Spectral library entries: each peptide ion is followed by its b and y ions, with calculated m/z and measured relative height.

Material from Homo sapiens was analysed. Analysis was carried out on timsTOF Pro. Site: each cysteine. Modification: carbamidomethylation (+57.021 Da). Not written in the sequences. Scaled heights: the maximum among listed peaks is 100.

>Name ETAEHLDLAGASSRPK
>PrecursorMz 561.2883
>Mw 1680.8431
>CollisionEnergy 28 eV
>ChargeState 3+
"Peak","mass","I","ion"
"1","351.698","5","y7^2"
"2","387.217","63","y8^2"
"3","487.299","62","y4"
"4","501.272","53","y10^2"
"5","568.236","39","b5"
"6","574.331","51","y5"
"7","626.344","36","y12^2"
"8","645.368","50","y6"
"9","681.320","39","b6"
"10","690.865","42","y13^2"
"11","702.389","100","y7"
"12","719.850","50","b14^2"
"13","726.384","37","y14^2"
"14","768.376","50","b15^2"
"15","773.426","18","y8"
"16","796.347","9","b7"
"17","886.510","19","y9"
"18","909.431","28","b8"
"19","1001.537","12","y10"
"20","1037.490","41","b10"
"21","1114.621","26","y11"

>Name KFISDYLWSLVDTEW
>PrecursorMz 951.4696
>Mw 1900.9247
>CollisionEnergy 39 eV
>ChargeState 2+
"Peak","mass","I","ion"
"1","334.140","60","y2"
"2","389.255","39","b3"
"3","435.187","83","y3"
"4","476.287","21","b4"
"5","550.214","100","y4"
"6","591.314","43","b5"
"7","649.283","45","y5"
"8","754.377","36","b6"
"9","762.367","44","y6"
"10","849.399","35","y7"
"11","867.461","58","b7"
"12","1035.478","31","y8"
"13","1053.540","34","b8"
"14","1148.562","25","y9"
"15","1253.656","32","b10"

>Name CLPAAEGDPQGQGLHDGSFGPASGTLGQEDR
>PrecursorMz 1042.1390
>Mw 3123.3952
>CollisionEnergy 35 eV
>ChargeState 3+
"Peak","mass","I","ion"
"1","274.122","100","b2"
"2","513.249","53","b5"
"3","699.313","55","b7"
"4","875.422","31","y8"
"5","1033.491","34","y10"
"6","1043.483","76","y21^2"
"7","1046.463","54","b21^2"
"8","1242.063","68","y25^2"

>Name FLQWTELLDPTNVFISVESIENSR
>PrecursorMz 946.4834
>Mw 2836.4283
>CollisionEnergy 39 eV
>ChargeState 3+
"Peak","mass","I","ion"
"1","376.194","26","y3"
"2","389.218","27","b3"
"3","505.237","37","y4"
"4","567.293","44","y10^2"
"5","575.298","47","b4"
"6","618.321","28","y5"
"7","676.345","60","b5"
"8","705.353","32","y6"
"9","747.383","21","y13^2"
"10","805.388","19","b6"
"11","834.395","100","y7"
"12","918.472","24","b7"
"13","933.464","31","y8"
"14","1020.496","35","y9"
"15","1031.556","16","b8"
"16","1133.580","27","y10"
"17","1146.583","46","b9"
"18","1225.116","30","y21^2"
"19","1280.648","41","y11"
"20","1458.726","30","b12"
"21","1704.863","18","b14"

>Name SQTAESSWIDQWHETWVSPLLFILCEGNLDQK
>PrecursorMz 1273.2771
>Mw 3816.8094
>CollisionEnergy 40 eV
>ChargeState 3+
"Peak","mass","I","ion"
"1","317.146","67","b3"
"2","390.198","49","y3"
"3","617.325","85","y5"
"4","674.347","100","y6"
"5","873.958","64","y15^2"
"6","963.420","21","y8"
"7","1076.504","96","y9"
"8","1079.977","87","b18^2"
"9","1185.045","93","b20^2"
"10","1189.588","51","y10"